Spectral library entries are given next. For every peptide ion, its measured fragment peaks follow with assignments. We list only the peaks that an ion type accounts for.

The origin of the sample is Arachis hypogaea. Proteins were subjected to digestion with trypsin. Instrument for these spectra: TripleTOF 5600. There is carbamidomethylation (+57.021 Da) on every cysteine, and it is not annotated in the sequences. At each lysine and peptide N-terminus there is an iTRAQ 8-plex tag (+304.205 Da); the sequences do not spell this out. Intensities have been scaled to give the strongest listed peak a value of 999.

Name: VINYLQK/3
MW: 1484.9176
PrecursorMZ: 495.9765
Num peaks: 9
136.076 999 imm(Y)
305.212 394 whole tag
404.279 687 b1+
451.313 836 y1+
517.359 262 b2+
562.354 324 y2-NH3+
579.384 266 y2+
631.406 936 b3+
794.472 176 b4+
Confidence: 99%

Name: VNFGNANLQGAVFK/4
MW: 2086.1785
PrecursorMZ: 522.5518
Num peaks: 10
305.210 530 whole tag
376.281 98 a1+
404.283 573 b1+
451.317 999 y1+
518.319 552 b2+
598.391 523 y2+
665.389 116 b3+
722.410 121 b4+
907.489 121 b6+
1021.532 122 b7+
Confidence: 99%